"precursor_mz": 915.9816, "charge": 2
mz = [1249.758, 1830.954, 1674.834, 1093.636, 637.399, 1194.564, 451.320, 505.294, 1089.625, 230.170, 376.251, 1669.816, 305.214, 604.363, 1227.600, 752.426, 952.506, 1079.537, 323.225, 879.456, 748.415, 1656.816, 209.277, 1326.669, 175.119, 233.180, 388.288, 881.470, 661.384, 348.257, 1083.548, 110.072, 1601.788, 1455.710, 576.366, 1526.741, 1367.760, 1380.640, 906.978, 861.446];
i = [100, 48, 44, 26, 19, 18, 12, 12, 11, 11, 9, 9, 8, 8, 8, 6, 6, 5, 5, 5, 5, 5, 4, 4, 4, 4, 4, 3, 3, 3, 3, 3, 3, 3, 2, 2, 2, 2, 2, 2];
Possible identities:
  [TMTpro]-AEVGSMAEDWK[TMTpro], 99%
Modified residues: a TMTpro tag on the N-terminus and a TMTpro tag on K11
Theoretical neutral mass: 1829.9479 Da
Precursor error: +0.4 ppm
Bond coverage: 10 of 10
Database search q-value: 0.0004
Species: Python bivittatus
Observed mass: 1829.949 Da
Order not fixed by the main ion series: none
Identified fragments:
  305.21 tag ion
  348.26 a1
  376.25 b1
  451.32 y1
  505.29 b2
  576.37 a3
  604.36 b3
  637.40 y2
  661.38 b4
  748.42 b5
  752.43 y3
  861.45 b6-H2O
  879.46 b6
  881.47 y4
  906.98 parent-H2O++
  952.51 y5
  1079.54 b8
  1083.55 y6
  1194.56 b9
  1227.60 y8
  1326.67 y9
  1380.64 b10
  1455.71 y10
  1830.95 parent

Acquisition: Sample from Python bivittatus. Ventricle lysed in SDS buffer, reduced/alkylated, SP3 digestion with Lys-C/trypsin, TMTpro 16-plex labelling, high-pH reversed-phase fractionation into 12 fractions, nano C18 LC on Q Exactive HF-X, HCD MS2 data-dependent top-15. Experimental condition: material: heart ventricle tissue; mixed: pooled feeding timepoints (TMT multiplex). Protease for the digest: trypsin. Instrument = Q Exactive HF-X. Fragments with a clear isotope pattern were recalculated as singly charged ions.